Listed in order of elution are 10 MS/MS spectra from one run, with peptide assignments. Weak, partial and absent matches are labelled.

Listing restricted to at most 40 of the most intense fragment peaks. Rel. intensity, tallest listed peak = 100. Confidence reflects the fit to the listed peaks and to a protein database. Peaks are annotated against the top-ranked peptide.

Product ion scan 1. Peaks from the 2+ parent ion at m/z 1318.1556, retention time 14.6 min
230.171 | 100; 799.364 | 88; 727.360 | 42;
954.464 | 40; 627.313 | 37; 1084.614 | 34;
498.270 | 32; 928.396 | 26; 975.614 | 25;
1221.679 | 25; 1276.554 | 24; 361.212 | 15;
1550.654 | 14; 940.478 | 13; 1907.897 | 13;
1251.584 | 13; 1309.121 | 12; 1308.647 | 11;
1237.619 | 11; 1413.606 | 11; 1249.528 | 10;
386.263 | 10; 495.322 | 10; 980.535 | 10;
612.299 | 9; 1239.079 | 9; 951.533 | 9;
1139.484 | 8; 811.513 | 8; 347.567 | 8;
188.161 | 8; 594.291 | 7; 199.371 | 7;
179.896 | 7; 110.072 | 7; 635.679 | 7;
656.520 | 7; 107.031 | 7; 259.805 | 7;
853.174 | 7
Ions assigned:
  230.17 whole tag
  799.36 b5
  727.36 y8
  954.46 b13++
  627.31 b3
  1084.61 y9
  498.27 b2
  928.40 b6
  1221.68 y10
  1276.55 b10
  361.21 b1
  1550.65 b12
  1907.90 b13
  1251.58 b20-NH3++
  1309.12 p-NH3++
  1308.65 p-H2O++
  1413.61 b11
  495.32 internal-HK[TMT6plex]
  612.30 y7-H2O
  1139.48 b9
  110.07 immonium H
Proposed peptide: [TMT6plex]-MHEGDEGPGHHHK[TMT6plex]PGLGEGTP isolated at M+1 (confidence 99%)
Mods: a TMT 6/10/11-plex tag on the N-terminus and a TMT 6/10/11-plex tag on K13

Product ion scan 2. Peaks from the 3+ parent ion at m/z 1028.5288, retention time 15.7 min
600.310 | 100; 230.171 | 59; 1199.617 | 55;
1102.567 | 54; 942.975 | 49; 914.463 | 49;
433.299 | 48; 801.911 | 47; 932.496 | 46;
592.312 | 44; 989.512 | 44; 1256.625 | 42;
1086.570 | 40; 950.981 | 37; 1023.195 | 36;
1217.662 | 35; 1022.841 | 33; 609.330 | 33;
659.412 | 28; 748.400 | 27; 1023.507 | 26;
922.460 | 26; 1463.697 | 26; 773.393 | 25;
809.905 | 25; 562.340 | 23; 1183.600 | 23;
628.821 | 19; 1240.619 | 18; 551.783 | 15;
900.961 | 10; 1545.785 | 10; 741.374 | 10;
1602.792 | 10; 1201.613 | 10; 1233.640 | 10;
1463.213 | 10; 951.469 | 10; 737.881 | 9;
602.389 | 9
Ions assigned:
  600.31 y10++
  230.17 whole tag
  1199.62 y10
  1102.57 y9
  942.98 b16++
  914.46 b15++
  433.30 y2
  801.91 b13++
  932.50 y7
  989.51 y8
  1256.63 y11
  1217.66 b8
  1022.84 p-NH3+++
  609.33 b8++
  748.40 y5
  773.39 b12++
  562.34 y3
  628.82 y11++
  551.78 y9++
  1545.79 b12
  741.37 y13++
  1602.79 b13
  737.88 b11++
Proposed peptide: [TMT6plex]-GESGNK[TMT6plex]GEP[Oxidation]GSAGPQGPP[Oxidation]GPSGEEGK[TMT6plex] (confidence 35%)

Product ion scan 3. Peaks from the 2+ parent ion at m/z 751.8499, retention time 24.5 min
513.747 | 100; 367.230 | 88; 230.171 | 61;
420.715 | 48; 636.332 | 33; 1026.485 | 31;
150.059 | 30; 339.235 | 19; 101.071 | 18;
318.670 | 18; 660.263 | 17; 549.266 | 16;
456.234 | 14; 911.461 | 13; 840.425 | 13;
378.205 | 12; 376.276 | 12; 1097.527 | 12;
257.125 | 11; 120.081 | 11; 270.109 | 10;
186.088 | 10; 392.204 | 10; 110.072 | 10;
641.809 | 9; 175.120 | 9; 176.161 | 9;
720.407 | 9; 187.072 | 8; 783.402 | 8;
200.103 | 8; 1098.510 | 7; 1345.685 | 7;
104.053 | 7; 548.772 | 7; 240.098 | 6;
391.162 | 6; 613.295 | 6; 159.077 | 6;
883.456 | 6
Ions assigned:
  513.75 b8++
  367.23 b1
  230.17 whole tag
  420.72 b6++
  636.33 b4
  1026.49 b8
  150.06 y1
  339.24 a1
  101.07 immonium Q
  549.27 b9++
  456.23 b7++
  911.46 b7
  840.43 b6
  1097.53 b9
  257.13 internal-AQG
  120.08 immonium F
  270.11 internal-PGD
  186.09 internal-QG
  110.07 immonium H
  641.81 b11++
  187.07 internal-AD
  783.40 b5
  200.10 internal-AQ
  104.05 immonium M
  391.16 internal-DFGA
  613.30 b10++
  159.08 internal-AD-CO
Proposed peptide: [TMT6plex]-HPGDFGADAQGAM (confidence 99%)
Mods: a TMT 6/10/11-plex tag on the N-terminus; Cleavage: one end was not made by the enzyme

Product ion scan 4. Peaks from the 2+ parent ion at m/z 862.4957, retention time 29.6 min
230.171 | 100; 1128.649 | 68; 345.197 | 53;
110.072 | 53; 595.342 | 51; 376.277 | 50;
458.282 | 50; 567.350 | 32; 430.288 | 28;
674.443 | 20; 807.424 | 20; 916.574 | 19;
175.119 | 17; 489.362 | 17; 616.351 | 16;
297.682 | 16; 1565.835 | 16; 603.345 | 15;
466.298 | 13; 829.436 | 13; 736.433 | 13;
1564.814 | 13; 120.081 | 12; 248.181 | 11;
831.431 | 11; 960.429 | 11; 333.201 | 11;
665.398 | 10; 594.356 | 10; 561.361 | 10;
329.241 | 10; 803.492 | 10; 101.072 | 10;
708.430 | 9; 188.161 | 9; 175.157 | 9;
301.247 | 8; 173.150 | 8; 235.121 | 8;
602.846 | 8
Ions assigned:
  230.17 whole tag
  1128.65 y8
  345.20 b1
  110.07 immonium H
  595.34 b3
  376.28 y1
  458.28 b2
  567.35 a3
  430.29 a2
  674.44 y4
  807.42 b5
  916.57 y6
  489.36 y2
  803.49 y5
  101.07 immonium Q
  235.12 internal-HP
Proposed peptide: [TMT6plex]-DLHPDLEGQLK[TMT6plex] isolated at M+1 (confidence 99%)
Mods: a TMT 6/10/11-plex tag on the N-terminus and a TMT 6/10/11-plex tag on K11

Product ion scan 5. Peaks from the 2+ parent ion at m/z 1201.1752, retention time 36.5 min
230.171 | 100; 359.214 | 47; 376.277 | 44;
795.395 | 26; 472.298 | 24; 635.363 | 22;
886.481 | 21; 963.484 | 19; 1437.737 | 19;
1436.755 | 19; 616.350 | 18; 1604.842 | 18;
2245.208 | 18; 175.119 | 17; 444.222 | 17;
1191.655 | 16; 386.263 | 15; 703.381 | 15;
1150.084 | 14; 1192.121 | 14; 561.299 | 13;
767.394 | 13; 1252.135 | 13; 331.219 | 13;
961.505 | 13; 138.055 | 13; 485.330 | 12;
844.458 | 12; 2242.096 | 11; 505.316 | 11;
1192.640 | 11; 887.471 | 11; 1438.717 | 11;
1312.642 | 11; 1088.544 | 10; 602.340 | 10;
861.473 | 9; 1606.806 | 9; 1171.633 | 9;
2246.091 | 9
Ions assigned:
  230.17 whole tag
  359.21 b1
  376.28 y1
  1191.66 p-NH3++
  331.22 a1
  961.51 y6
  844.46 b6
  505.32 y2
  602.34 b4
Proposed peptide: [TMT6plex]-EAATLEVERPLPMEVEK[TMT6plex] isolated at M+2 (confidence 90%)
Mods: a TMT 6/10/11-plex tag on the N-terminus and a TMT 6/10/11-plex tag on K17

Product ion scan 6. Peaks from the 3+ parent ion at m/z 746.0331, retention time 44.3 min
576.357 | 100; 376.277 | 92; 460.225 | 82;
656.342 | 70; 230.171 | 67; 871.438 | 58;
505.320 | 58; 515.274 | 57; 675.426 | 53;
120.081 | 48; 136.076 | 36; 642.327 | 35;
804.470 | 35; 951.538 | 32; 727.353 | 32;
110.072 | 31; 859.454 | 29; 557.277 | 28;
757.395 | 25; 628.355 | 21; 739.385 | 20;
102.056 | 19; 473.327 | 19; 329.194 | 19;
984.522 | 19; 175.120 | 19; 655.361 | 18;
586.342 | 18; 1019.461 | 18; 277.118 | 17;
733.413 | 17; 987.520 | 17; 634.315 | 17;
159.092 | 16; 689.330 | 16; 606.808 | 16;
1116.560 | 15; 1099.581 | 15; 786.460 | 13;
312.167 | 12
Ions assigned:
  230.17 whole tag
  515.27 y4
  136.08 immonium Y
  727.35 y6
  859.45 b5
  102.06 immonium E
  329.19 y3
  175.12 y1
  586.34 b3
  1019.46 y8
  987.52 b6
  159.09 immonium W
  1116.56 b7
  312.17 y3-NH3
Proposed peptide: [TMT6plex]-LNEC[Carbamidomethyl]LQEVYEPDWPGR isolated at M+2 (confidence 99%)
Mods: a TMT 6/10/11-plex tag on the N-terminus and carbamidomethylation on C4

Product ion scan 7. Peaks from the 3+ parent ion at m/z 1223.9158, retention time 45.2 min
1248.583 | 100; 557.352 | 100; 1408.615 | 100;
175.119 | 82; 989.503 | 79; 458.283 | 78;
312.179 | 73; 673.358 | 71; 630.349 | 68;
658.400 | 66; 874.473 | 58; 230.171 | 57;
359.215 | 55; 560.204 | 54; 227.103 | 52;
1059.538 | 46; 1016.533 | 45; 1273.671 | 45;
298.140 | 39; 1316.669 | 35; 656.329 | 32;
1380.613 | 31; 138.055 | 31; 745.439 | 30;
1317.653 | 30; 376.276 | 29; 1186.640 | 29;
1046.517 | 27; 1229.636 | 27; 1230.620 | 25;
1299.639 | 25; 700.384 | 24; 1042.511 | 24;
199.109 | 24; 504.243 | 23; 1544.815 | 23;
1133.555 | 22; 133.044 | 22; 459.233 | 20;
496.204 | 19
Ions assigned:
  1248.58 b10
  557.35 b3
  1408.62 b11
  175.12 y1
  989.50 b7
  458.28 b2
  312.18 y2
  658.40 b4
  874.47 b6
  230.17 whole tag
  359.22 b1
  560.20 internal-PEAM[Oxidation]D
  227.10 internal-PE
  298.14 internal-PEA
  1380.61 a11
  745.44 b5
  1046.52 b8
  199.11 internal-PE-CO
  1133.56 b9
  133.04 immonium C(cam)
Proposed peptide: [TMT6plex]-EVVTSEDGSDC[Carbamidomethyl]PEAM[Oxidation]DLGTLSGIGTLDGFRHR isolated at M+3 (confidence 65%); else [TMT6plex]-EVVTSEDGSDC[Carbamidomethyl]P[Oxidation]EAMDLGTLSGIGTLDGFRHR isolated at M+3 (confidence 20%)
Too few site-determining ions to place the modification firmly.

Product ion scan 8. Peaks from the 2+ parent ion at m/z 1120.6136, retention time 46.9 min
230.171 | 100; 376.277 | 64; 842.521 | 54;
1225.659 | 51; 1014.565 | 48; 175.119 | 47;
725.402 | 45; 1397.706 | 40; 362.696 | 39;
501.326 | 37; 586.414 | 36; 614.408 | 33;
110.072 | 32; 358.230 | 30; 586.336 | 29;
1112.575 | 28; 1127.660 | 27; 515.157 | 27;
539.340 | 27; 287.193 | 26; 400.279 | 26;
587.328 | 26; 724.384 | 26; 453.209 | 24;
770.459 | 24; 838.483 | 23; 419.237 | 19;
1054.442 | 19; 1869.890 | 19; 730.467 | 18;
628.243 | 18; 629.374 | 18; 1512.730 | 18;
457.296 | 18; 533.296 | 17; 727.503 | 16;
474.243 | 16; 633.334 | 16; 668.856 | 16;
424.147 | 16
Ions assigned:
  230.17 whole tag
  842.52 b6
  1225.66 y10
  1014.57 b8
  175.12 y1
  1397.71 y12
  501.33 b3
  586.41 a4
  614.41 b4
  1112.58 y9
  1127.66 b9
  287.19 b1
  400.28 b2
  629.37 y5
  1512.73 y13
  727.50 b5
Proposed peptide: [TMT6plex]-GLTLLDGDLPEQENVLQR isolated at M+1 (confidence 99%)
Mods: a TMT 6/10/11-plex tag on the N-terminus

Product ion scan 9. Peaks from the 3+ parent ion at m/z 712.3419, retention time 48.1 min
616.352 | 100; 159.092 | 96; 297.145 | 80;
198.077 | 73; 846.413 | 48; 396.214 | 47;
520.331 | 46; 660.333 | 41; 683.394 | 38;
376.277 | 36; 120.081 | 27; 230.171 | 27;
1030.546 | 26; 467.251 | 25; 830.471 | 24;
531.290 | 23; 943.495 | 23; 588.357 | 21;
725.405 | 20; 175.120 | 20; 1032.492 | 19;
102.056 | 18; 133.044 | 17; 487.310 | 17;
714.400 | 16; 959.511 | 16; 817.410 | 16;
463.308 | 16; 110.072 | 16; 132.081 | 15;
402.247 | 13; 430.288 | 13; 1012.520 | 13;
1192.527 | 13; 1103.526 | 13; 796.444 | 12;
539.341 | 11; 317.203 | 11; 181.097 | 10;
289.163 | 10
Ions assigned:
  616.35 b4
  159.09 immonium W
  846.41 y6
  660.33 y5
  230.17 whole tag
  531.29 y4
  943.50 b7
  588.36 a4
  175.12 y1
  1032.49 y7
  102.06 immonium E
  133.04 immonium C(cam)
  487.31 b3
  402.25 y3
  430.29 b2
  1192.53 y8
  1103.53 b8
  796.44 b6-H2O
  317.20 b1
  289.16 y2
Proposed peptide: [TMT6plex]-SLGEPTEC[Carbamidomethyl]WWEEINR (confidence 99%)
Mods: a TMT 6/10/11-plex tag on the N-terminus and carbamidomethylation on C8; Cleavage: one end was not made by the enzyme

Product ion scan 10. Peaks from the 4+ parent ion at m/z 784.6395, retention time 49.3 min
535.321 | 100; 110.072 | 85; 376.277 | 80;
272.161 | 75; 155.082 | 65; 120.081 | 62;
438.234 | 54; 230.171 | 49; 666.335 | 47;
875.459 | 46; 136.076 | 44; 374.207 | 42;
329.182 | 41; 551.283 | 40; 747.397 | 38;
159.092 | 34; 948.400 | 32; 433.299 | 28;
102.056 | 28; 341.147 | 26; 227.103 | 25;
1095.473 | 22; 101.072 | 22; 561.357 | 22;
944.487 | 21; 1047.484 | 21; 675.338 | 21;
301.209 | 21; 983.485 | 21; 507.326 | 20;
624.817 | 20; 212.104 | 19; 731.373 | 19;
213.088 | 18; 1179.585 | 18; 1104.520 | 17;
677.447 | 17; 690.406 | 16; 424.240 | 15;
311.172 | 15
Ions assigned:
  535.32 b3
  110.07 immonium H
  272.16 y3
  155.08 internal-GP
  120.08 immonium F
  438.23 b6++
  230.17 whole tag
  666.34 b10-H2O++
  875.46 b6
  374.21 b5++
  329.18 y4
  551.28 b8++
  747.40 b5
  159.09 immonium W
  102.06 immonium E
  341.15 internal-PDQ
  227.10 internal-PE
  101.07 immonium Q
  675.34 b10++
  301.21 b1
  507.33 a3
  624.82 b9++
  212.10 internal-GPG
  213.09 internal-PD
  1104.52 y10
  311.17 y4-H2O
Proposed peptide: [TMT6plex]-APHPDQPEFTPVQDELEAM[Oxidation]ELWGPGV isolated at M+1 (confidence 60%); else [TMT6plex]-APHPDQPEFTP[Oxidation]VQDELEAMELWGPGV isolated at M+1 (confidence 20%); else [TMT6plex]-APHPDQPEFTPVQDELEAMELW[Oxidation]GPGV isolated at M+1 (confidence 5%)
Too few site-determining ions to place the modification firmly.

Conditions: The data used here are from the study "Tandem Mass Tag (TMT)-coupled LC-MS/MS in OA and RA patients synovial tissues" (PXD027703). Organism: Homo sapiens. Synovial tissue lysed in SDT buffer (SDS, Tris, DTT), trypsin digestion, TMT labelling, high pH reversed-phase fractionation into fractions, LC-MS/MS on Q Exactive. The sample: run type: fraction series; material: synovial tissue; mixed groups: rheumatoid arthritis pools and osteoarthritis pools; extract: high pH reversed-phase peptide fraction. The protease here was trypsin. The fragmentation method was HCD, and the measurements were made on Q Exactive.